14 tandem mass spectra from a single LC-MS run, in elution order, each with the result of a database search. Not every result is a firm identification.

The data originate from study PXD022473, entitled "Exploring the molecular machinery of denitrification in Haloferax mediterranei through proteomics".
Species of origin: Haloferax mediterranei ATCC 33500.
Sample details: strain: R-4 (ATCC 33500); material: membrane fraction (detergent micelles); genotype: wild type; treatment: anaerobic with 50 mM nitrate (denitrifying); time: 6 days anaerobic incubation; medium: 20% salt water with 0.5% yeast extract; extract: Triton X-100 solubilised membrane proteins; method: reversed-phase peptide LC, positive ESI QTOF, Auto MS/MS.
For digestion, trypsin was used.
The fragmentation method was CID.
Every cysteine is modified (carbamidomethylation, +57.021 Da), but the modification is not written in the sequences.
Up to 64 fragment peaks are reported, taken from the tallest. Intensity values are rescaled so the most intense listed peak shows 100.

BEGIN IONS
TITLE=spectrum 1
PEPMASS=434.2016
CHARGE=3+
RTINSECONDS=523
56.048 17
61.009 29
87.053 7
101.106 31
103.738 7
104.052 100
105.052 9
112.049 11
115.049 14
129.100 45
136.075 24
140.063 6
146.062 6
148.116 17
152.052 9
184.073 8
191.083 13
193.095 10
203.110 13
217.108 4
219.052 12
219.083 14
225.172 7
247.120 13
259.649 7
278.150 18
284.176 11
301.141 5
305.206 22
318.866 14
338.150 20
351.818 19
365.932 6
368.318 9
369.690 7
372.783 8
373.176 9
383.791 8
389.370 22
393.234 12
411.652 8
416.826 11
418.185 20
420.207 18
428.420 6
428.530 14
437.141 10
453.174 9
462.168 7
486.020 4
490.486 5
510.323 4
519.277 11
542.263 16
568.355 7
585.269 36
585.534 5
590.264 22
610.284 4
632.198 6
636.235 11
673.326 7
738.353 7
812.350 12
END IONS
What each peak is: imm(M) 104.052; y10++ 585.269; imm(Y) 136.075; y7++ 420.207; p-NH3+++ 428.530; b2 219.083; a2 191.083; y2 284.176; b4 462.168; y4++ 259.649; y6++ 369.690
Leading candidate: MSNETGYPHHK 90%
Chemical formula: C55H81N17O18S
Theoretical neutral mass: 1299.5666 Da
Precursor mass error: +12.6 ppm
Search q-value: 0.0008

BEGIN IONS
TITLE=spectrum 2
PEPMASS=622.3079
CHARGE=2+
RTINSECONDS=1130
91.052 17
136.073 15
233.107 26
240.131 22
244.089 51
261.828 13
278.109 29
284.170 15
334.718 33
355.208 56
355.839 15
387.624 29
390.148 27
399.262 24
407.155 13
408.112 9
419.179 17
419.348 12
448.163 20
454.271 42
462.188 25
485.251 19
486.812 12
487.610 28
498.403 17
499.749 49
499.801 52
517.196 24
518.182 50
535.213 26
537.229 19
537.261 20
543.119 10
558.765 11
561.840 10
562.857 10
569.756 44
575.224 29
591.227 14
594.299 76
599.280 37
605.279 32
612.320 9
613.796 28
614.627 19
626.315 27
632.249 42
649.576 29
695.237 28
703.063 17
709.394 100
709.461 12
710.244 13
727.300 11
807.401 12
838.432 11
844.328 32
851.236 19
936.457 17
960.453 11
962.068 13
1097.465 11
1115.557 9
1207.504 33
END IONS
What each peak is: y7 709.394; y3 355.208; b5-NH3 518.182; y4 454.271; p-NH3++ 613.796; b5 535.213; b5-H2O 517.196; imm(Y) 136.073; y2 284.170; int YNE 407.155; y8 838.432; b10 960.453; y10 1115.557
Leading candidate: GAYNEPASVAHK 99%
Chemical formula: C54H82N16O18
Theoretical neutral mass: 1242.5993 Da
Precursor mass error: +1.6 ppm
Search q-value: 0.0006

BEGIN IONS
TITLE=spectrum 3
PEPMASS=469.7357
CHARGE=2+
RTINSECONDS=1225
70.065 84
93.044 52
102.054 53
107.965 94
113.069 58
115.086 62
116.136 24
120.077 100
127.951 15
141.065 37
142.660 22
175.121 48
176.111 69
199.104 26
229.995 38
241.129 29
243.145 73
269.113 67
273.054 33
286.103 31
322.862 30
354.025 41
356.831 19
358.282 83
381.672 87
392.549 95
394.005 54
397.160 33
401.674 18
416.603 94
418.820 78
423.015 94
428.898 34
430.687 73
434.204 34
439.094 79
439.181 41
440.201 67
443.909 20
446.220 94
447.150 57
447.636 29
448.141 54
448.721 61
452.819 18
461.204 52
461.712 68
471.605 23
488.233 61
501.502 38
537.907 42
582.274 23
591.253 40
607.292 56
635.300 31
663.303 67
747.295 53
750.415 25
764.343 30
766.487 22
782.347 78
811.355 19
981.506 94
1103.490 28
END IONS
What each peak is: y6 782.347; b4 488.233; imm(E) 102.054; y1 175.121; y3-NH3 434.204; b5 635.300; b6 764.343; y4 582.274
Leading candidate: REAMFER 90%
Chemical formula: C39H63N13O12S
Theoretical neutral mass: 937.4440 Da
Precursor mass error: +13.7 ppm
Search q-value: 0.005

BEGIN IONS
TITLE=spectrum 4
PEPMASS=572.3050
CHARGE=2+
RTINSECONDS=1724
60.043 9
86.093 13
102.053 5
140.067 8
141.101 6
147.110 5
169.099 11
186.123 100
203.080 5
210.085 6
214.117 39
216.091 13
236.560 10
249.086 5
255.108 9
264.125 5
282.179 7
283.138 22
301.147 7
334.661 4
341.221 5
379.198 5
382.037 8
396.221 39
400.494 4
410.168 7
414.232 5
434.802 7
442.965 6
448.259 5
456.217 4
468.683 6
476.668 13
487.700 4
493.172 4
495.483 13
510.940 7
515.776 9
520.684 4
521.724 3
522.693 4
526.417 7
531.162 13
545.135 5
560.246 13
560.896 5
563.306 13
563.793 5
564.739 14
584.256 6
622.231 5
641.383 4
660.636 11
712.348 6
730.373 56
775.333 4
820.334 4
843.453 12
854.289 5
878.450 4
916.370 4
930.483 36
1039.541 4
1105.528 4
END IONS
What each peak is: a2 186.123; y7 730.373; b2 214.117; b4-H2O 396.221; y9 930.483; b3-H2O 283.138; y8 843.453; imm(S) 60.043; b3 301.147; int IPA 282.179; b4 414.232; imm(E) 102.053; y1 147.110; p-NH3++ 563.793
Leading candidate: NVSIPASQAEK 90%
Chemical formula: C48H82N14O18
Theoretical neutral mass: 1142.5932 Da
Precursor mass error: +2.0 ppm
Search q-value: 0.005

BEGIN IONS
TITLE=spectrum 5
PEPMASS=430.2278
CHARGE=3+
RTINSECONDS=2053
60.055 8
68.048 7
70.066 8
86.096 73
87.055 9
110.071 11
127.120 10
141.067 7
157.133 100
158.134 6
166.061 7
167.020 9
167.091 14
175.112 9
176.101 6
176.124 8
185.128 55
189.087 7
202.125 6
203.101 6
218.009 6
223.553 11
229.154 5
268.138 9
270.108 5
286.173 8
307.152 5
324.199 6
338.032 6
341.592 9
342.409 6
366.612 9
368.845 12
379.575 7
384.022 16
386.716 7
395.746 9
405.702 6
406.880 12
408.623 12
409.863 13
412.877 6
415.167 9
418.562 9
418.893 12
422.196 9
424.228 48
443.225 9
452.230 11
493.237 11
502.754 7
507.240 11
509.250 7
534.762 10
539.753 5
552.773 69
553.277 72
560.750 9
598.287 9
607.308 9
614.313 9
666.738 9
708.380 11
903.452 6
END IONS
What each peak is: a2 157.133; imm(L/I) 86.096; y10++ isotope 553.277; y10++ 552.773; b2 185.128; p-H2O+++ 424.228; y6 708.380; imm(H) 110.071; y9-H2O++ 493.237; y5 607.308; b3 286.173; int TT 203.101
Leading candidate: ALTTGHTEGFVR 85%
Chemical formula: C56H89N17O18
Theoretical neutral mass: 1287.6571 Da
Precursor mass error: +3.4 ppm
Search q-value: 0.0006

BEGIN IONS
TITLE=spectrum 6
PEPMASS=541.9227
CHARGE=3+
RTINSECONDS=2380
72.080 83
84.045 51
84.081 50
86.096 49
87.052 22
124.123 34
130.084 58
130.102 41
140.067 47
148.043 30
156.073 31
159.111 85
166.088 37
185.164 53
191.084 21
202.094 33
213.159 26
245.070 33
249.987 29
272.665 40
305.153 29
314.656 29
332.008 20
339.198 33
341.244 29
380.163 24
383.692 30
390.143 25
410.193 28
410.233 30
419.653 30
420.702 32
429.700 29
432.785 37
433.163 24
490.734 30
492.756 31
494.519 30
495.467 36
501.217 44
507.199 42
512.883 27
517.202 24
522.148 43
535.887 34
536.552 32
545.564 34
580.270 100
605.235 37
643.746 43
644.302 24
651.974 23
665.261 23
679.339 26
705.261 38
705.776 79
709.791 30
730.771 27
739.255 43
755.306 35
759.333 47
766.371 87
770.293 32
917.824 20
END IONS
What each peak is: y4 580.270; y6 766.371; imm(V) 72.080; imm(E-H2O) 84.045; b6 759.333; b7-H2O++ 420.702; y8++ 490.734; y6++ 383.692; b7++ 429.700; y5 679.339; b6++ 380.163; b5 644.302
Leading candidate: ERETQDVSVEEFR 90%
Chemical formula: C67H106N20O27
Theoretical neutral mass: 1622.7536 Da
Precursor mass error: -4.5 ppm
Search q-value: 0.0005

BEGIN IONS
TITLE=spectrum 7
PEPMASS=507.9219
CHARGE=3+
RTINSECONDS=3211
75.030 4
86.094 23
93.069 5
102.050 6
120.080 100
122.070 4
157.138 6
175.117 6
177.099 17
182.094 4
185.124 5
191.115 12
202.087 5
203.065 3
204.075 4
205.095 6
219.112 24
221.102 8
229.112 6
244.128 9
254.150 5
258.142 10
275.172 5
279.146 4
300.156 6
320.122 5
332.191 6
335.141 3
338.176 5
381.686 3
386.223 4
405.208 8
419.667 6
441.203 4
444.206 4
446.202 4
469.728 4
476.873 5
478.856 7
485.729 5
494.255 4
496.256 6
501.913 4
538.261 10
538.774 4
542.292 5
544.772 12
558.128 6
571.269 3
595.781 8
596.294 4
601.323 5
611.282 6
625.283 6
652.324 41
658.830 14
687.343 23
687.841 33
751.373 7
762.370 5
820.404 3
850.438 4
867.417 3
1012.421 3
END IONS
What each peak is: imm(F) 120.080; y11++ 652.324; y12++ 687.841; b2 219.112; imm(L/I) 86.094; a2 191.115; y9++ 538.261; y2-NH3 258.142; int DK 244.128; y10++ 595.781; b3 332.191; int ALD 300.156; y2 275.172; y6 762.370; y7++ 446.202; p-H2O+++ 501.913; y6++ 381.686
Leading candidate: FALDALEDKDEQK 99%
Chemical formula: C66H104N16O25
Theoretical neutral mass: 1520.7359 Da
Precursor mass error: +5.3 ppm
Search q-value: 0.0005

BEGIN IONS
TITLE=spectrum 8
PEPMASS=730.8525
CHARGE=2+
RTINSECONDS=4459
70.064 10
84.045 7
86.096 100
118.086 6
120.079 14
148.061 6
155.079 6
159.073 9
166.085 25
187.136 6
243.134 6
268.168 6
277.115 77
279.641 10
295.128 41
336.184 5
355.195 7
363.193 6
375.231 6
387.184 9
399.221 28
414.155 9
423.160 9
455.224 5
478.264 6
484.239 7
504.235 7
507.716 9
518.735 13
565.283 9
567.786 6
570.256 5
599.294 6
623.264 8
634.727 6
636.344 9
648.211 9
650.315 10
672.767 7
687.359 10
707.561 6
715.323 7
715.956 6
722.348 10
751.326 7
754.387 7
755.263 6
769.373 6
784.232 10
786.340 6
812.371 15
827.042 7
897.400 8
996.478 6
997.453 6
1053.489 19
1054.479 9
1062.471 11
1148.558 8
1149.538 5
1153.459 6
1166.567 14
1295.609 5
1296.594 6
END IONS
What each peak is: imm(L/I) 86.096; y2-H2O 277.115; y2 295.128; b4 399.221; y1 166.085; b11 1053.489; b8 812.371; b12 1166.567; imm(F) 120.079; y10 1062.471; p-NH3++ 722.348; imm(P) 70.064; int SGLE 387.184; b12-H2O 1148.558; imm(E-H2O) 84.045; int PSGLE 484.239; int PSGL 355.195; b5-H2O 478.264; int LE 243.134; b10 996.478; b13 1295.609; b12-NH3 1149.538
Leading candidate: SPLTPSNDPSGLEF 90%
Chemical formula: C64H97N15O24
Theoretical neutral mass: 1459.6831 Da
Precursor mass error: +5.0 ppm
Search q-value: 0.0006

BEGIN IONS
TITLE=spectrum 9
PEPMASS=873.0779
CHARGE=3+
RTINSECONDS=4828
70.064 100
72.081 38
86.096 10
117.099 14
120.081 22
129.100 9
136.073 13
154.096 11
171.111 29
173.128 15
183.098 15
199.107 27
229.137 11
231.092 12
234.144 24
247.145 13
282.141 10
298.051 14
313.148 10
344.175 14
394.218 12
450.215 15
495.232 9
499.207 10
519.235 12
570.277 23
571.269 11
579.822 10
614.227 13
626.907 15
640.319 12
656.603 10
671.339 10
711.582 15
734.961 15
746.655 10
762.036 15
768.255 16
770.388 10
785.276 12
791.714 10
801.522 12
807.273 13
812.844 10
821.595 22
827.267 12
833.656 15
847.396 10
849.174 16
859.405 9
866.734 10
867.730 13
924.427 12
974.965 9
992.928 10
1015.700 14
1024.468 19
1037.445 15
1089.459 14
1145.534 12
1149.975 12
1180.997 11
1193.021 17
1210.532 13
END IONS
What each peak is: imm(P) 70.064; imm(V) 72.081; a2 171.111; b2 199.107; y2 234.144; b5 570.277; imm(F) 120.081; y18++ 1024.468; y4 450.215; y9 1037.445; imm(Y) 136.073; y20++ 1145.534; y9++ 519.235; b7 770.388; imm(L/I) 86.096
Leading candidate: PTELETVQFSFSDVTGHEYTDSK 90%
Chemical formula: C115H169N27O43
Theoretical neutral mass: 2616.1868 Da
Precursor mass error: +9.6 ppm
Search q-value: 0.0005

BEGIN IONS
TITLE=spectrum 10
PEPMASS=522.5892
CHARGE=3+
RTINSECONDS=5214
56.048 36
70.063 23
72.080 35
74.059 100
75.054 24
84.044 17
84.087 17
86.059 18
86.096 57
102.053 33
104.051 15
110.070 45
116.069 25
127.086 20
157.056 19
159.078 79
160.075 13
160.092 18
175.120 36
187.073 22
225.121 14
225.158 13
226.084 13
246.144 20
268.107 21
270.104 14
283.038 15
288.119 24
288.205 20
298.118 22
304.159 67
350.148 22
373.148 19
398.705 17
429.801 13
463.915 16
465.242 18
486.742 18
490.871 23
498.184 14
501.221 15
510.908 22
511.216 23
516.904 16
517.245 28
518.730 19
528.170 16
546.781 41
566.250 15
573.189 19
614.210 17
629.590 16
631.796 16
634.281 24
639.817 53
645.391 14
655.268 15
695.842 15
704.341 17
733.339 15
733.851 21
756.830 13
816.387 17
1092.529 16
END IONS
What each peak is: a1 74.059; b2 159.078; y2 304.159; imm(L/I) 86.096; y9++ 639.817; imm(H) 110.070; y8++ 546.781; y1 175.120; imm(E) 102.053; b3 288.119; int WY 350.148; int GEW 373.148; y7++ 465.242; imm(E-H2O) 84.044; y10++ 704.341; y6 816.387; y8 1092.529; b10++ 631.796; p-NH3+++ 516.904; y4 566.250; b3-H2O 270.104
Leading candidate: TGEWYLHLFDER 99%
Chemical formula: C73H100N18O21
Theoretical neutral mass: 1564.7310 Da
Precursor mass error: +9.4 ppm
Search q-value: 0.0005

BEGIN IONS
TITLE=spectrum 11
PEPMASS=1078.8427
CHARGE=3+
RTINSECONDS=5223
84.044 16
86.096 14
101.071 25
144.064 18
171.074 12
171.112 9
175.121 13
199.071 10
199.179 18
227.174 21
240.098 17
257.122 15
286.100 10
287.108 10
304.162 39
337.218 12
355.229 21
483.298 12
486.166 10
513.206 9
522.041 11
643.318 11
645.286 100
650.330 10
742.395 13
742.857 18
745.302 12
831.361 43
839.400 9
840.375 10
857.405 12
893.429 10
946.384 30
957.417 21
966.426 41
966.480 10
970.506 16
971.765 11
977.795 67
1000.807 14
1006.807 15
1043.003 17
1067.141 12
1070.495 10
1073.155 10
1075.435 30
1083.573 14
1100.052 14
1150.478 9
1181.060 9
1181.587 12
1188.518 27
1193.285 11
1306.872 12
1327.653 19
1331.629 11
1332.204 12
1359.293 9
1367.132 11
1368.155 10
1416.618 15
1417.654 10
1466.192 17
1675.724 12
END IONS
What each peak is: y29+++ 977.795; imm(Q) 101.071; y15++ 742.857; y29++ 1466.192; y21++ 1043.003; imm(E-H2O) 84.044; y30+++ 1006.807; imm(L/I) 86.096; y1 175.121; b8 745.302; y27++ 1367.132; y28++ 1417.654; p-NH3+++ 1073.155; b2-H2O 199.071; b3-H2O 286.100; y23++ 1181.060; b11 1150.478
Leading candidate: DTSPTGGEEYLSTLEAVADEQGTGHVATVSGR 60% or M(ox)REVEESAKIIQQCVDLLEDWPEDER as its M+1 isotope 20%
More than one sequence is compatible with the scan.

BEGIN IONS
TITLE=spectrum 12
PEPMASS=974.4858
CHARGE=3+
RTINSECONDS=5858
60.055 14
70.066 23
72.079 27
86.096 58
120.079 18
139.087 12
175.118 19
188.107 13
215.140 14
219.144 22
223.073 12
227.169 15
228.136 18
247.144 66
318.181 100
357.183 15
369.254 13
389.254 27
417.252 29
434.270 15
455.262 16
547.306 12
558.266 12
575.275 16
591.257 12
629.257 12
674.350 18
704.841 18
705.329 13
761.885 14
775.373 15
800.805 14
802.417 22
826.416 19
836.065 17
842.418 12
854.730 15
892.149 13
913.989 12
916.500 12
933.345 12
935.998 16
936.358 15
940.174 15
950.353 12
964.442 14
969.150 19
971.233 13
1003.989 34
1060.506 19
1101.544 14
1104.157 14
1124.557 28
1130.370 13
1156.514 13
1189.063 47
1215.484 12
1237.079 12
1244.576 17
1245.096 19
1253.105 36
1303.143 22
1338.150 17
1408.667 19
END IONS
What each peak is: b3 318.181; b2 247.144; imm(L/I) 86.096; y22++ 1189.063; y23++ 1253.105; y18++ 1003.989; b4 417.252; y21++ 1124.557; a4 389.254; imm(V) 72.079; imm(P) 70.066; b8 802.417; y1 175.118; y12 1408.667; y9 1060.506; y12++ 704.841; int VQ 228.136; imm(F) 120.079; b6 674.350; y23-NH3++ 1244.576; y25++ 1338.150; y6 775.373; b11 1101.544; y4 591.257
Leading candidate: VFAVQEGAIDAGLEIPHNDAVLADWDR 99%
Chemical formula: C130H197N35O42
Theoretical neutral mass: 2920.4355 Da
Precursor mass error: +0.0 ppm
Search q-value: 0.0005

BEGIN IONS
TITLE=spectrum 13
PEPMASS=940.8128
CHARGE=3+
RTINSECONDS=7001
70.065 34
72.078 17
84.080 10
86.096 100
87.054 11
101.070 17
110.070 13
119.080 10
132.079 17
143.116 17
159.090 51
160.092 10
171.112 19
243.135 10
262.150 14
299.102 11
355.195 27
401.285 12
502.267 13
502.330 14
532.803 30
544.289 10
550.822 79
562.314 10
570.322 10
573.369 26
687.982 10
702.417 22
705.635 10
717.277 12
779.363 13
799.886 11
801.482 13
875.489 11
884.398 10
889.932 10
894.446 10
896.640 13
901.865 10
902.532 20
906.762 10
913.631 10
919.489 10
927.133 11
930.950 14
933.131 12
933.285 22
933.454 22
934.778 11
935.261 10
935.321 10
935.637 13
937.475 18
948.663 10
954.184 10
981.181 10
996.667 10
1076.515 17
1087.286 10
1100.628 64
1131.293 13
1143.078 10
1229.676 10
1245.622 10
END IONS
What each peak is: imm(L/I) 86.096; y10++ 550.822; y10 1100.628; imm(W) 159.090; imm(P) 70.065; b4-H2O 355.195; y5 573.369; y6 702.417; y8 902.532; b2 171.112; imm(Q) 101.070; a2 143.116; imm(V) 72.078; y4 502.330; y7 801.482; b5-H2O 502.267; y3 401.285; b8 875.489; y11 1229.676; imm(W) isotope 160.092; int LE 243.135
Leading candidate: AVTTFLELAQSDEWEPTTVEATILR 90%
Chemical formula: C126H198N30O43
Theoretical neutral mass: 2819.4229 Da
Precursor mass error: -2.2 ppm
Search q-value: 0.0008

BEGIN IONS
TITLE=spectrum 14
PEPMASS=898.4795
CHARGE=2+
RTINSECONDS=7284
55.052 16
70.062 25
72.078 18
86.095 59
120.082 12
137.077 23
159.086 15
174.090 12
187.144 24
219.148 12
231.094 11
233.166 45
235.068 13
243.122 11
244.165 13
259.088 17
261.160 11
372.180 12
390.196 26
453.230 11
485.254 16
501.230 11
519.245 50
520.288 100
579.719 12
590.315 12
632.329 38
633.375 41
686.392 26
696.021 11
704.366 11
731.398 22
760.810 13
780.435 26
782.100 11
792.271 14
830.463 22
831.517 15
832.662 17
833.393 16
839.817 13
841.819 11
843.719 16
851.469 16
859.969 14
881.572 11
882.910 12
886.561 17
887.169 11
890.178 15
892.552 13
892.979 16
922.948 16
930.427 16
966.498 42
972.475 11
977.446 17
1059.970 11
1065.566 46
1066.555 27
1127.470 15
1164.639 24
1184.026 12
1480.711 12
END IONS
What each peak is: y4 520.288; imm(L/I) 86.095; b4 519.245; y9 1065.566; a2 233.166; y8 966.498; y5 633.375; b5 632.329; b3 390.196; y6 780.435; imm(P) 70.062; y10 1164.639; b6 731.398; b7 830.463; imm(V) 72.078; y7 851.469; imm(F) 120.082; b2 261.160; b4-H2O 501.230
Leading candidate: FIEEIVVDAFLPTFR 90%
Chemical formula: C87H130N18O23
Theoretical neutral mass: 1794.9556 Da
Precursor mass error: -6.2 ppm
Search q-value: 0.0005